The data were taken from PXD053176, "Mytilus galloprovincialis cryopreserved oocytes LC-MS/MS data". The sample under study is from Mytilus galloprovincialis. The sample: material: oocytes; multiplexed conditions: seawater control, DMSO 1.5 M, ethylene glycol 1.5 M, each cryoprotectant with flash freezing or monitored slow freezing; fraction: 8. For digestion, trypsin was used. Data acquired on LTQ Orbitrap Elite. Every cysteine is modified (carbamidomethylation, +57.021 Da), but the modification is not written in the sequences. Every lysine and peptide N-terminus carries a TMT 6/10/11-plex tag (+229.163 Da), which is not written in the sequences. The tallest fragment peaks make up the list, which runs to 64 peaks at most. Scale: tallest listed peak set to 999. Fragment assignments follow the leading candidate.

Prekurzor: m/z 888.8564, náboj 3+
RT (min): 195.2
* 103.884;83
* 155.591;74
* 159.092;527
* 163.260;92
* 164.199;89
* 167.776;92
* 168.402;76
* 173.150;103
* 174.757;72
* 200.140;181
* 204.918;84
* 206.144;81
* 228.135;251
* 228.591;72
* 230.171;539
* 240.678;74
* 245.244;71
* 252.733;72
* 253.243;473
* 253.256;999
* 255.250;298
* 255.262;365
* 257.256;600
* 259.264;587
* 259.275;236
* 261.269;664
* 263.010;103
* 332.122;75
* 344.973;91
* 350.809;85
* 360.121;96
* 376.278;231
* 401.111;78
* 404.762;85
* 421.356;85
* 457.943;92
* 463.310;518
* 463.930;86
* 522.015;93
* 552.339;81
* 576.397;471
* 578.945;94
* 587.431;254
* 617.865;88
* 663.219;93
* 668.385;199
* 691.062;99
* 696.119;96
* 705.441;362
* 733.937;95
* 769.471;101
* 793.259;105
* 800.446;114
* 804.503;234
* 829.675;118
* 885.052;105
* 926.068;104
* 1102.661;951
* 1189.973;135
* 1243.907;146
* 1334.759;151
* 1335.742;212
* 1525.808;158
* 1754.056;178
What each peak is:
  1102.661 b5
  230.171 intact tag
  159.092 immonium W
  463.310 y2
  576.397 y3
  705.441 y4
  587.431 b1
  804.503 y5
  376.278 y1
  1334.759 b7
Proposed sequence: KWITDMTWLNLVELSK
Match confidence: 99%
Error: +5.4 ppm
Cleavages seen: 8 of 15
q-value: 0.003
Protein: Dynein heavy chain, axonemal (MGAL_10B085544, A0A8B6FT09)
Protein's organism: Mytilus galloprovincialis
Residues whose order the peaks leave open: W2-D5, M6-T7, W8-L11